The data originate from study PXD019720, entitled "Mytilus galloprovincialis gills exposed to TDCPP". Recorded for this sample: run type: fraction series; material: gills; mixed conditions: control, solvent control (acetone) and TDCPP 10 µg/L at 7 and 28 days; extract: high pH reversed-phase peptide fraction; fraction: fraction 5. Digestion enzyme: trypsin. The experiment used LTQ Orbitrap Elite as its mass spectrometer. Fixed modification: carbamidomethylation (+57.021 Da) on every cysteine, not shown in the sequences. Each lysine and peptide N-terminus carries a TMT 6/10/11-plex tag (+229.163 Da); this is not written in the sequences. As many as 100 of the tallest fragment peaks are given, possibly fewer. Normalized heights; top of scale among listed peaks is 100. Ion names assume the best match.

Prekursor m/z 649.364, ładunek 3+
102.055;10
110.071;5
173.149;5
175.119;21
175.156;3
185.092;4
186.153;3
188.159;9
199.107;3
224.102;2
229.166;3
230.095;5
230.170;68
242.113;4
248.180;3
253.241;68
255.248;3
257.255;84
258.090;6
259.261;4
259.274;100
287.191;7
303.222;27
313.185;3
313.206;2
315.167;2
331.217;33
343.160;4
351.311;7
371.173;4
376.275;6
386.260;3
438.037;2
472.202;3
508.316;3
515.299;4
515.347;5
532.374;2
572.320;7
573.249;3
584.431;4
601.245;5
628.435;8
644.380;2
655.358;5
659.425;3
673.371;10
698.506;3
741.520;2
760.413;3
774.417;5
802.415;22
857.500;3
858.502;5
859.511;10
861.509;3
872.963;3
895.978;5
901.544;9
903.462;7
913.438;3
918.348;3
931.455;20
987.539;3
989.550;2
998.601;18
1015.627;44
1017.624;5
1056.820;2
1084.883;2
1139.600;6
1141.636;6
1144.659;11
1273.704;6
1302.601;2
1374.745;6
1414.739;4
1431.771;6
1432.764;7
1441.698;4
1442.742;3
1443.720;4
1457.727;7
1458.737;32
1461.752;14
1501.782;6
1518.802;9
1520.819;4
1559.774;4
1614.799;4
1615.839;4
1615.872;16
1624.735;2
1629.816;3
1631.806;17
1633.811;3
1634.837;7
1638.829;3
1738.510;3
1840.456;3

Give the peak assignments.
175.119 y1
532.374 y2
1015.627 y6
508.316 y6^2
1144.659 y7
1273.704 y8
1374.745 y9
1431.771 y10
1518.802 y11
1615.872 y12
331.217 b1
515.299 b3
572.320 b4
673.371 b5
802.415 b6
931.455 b7
515.347 y2-17
628.435 y3-17
741.520 y4-17
901.544 y5-17
998.601 y6-17
1414.739 y10-17
1501.782 y11-17
655.358 b5-18
913.438 b7-18
303.222 a1
774.417 a6
903.462 a7
224.102 internal-PSG-18
242.113 internal-PSG
343.160 internal-PSGT
371.173 internal-PCL
472.202 internal-PSGTE
584.431 internal-LLK
601.245 internal-PSGTEE
102.055 E immonium
230.170 whole tag
1432.764 y10 13C

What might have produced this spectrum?
TPSGTEEPCLLKR - 99%

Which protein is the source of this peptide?
Calponin-homology (CH) domain-containing protein (MGAL_10B092334B, A0A8B6CEG0), residues 2100 to 2112.

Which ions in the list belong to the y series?
y1, y2, y6, y7, y8, y9, y10, y11 and y12.